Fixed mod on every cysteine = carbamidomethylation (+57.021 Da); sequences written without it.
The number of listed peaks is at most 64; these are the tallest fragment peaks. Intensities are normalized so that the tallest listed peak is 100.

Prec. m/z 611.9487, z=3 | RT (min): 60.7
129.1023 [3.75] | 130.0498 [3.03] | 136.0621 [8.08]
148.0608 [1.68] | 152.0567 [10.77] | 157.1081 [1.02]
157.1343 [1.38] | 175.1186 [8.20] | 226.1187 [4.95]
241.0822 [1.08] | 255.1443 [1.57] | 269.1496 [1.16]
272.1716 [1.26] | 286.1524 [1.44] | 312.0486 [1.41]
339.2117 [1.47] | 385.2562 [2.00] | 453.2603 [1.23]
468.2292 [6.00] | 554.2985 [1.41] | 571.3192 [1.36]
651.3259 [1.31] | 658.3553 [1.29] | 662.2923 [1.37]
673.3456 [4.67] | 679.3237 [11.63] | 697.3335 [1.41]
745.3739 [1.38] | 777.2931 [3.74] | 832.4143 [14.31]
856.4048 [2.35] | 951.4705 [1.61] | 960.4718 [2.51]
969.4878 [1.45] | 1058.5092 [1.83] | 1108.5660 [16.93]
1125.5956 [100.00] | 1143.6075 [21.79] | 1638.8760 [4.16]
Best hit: NRAGS(+79.97)PNPQSSSGELPR, 99%
Modifications: phosphorylation on S5 | Elemental formula: C70H117N26O30P | Calculated monoisotopic mass: 1832.8167 Da | Matched intensity: 20% | Bonds covered: 7 of 16 | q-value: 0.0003 | Source protein: Rho GTPase-activating protein 45 (Arhgap45, Q3TBD2) | Location: 19-35 | Protein's organism: Mus musculus | Precursor neutral mass: 1832.824 Da | Order taken from the database: N1-P8, G13-E14
Interpreted peaks:
175.1186,y1
272.1716,y2
385.2562,y3
571.3192,y5
658.3553,y6
832.4143,y8
960.4718,y9
157.1081,y1-H2O
255.1443,y2-NH3
554.2985,y5-NH3
468.2292,b5-H3PO4
679.3237,b7-H3PO4

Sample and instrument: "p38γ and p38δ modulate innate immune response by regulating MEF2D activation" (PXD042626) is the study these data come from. Sample organism: Mus musculus. Protein digestion was performed with trypsin. The spectra were recorded on Q Exactive HF.